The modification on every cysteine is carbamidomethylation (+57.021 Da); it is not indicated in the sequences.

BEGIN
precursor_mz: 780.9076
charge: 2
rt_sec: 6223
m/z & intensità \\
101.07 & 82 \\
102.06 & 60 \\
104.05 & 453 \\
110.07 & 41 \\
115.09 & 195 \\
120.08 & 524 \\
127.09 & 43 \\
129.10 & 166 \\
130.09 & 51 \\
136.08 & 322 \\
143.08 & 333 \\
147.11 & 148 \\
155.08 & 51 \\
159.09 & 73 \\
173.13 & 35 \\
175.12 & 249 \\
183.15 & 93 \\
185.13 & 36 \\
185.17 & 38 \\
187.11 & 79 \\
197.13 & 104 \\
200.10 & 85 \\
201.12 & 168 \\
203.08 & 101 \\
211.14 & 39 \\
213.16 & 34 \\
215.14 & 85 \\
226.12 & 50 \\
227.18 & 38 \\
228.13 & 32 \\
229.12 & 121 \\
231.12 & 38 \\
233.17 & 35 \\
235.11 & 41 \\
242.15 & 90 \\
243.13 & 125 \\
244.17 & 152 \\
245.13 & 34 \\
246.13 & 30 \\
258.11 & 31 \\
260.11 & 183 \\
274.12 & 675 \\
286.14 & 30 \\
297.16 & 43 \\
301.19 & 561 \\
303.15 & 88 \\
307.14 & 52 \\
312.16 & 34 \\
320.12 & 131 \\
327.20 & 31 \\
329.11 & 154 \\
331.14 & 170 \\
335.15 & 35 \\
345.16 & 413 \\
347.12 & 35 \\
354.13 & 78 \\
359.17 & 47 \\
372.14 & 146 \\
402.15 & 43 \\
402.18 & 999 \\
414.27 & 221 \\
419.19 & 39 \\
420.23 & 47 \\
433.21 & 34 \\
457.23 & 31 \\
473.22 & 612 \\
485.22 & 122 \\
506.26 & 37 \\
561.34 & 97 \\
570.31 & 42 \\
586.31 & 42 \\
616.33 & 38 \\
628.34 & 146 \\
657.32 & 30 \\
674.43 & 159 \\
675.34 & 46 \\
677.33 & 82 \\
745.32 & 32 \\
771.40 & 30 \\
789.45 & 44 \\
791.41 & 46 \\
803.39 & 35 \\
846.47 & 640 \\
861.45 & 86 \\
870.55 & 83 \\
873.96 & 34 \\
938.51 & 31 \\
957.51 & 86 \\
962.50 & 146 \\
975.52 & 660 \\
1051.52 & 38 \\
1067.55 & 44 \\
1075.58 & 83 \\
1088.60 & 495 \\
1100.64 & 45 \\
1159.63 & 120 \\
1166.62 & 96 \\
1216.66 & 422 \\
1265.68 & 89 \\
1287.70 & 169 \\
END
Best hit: [Carbamyl]-VMAGALEGDIFIGPK, likely, 70%; else [Carbamyl]-VMAGALEGDLFIGPK, unlikely, 25%
The I/L forms fit the peaks equally well.
Neutral mass: 1559.801 Da
Peak labels under the best match:
y(1) 147.11
y(2) 244.17
y(3) 301.19
y(4) 414.27
y(5) 561.34
y(6) 674.43
y(7) 789.45
y(8) 846.47
y(9) 975.52
y(10) 1088.60
y(11) 1159.63
y(12) 1216.66
y(13) 1287.70
b(1) 143.08
b(2) 274.12
b(3) 345.16
b(4) 402.18
b(5) 473.22
b(6) 586.31
y(1)-H2O 129.10
y(1)-NH3 130.09
y(9)-H2O 957.51
a(1) 115.09
a(2) 246.13
GP-CO internal 127.09
GP internal 155.08
AL internal 185.13
AGA internal 200.10
DI-CO internal 201.12
MA internal 203.08
LE-CO internal 215.14
DI internal 229.12
GAL internal 242.15
LE internal 243.13
MAG internal 260.11
GDI internal 286.14
MAGA internal 331.14
GDIF internal 433.21
imm E 102.06
imm M 104.05
imm F 120.08

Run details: Sampled organism(s): Homo sapiens. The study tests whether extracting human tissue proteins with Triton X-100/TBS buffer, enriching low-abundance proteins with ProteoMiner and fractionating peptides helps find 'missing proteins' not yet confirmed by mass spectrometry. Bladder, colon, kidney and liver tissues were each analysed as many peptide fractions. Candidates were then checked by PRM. Sample details: material: kidney tissue; method: LC-MS/MS, Q Exactive HF. Protein cleavage by trypsin. The experiment used HCD for fragmentation.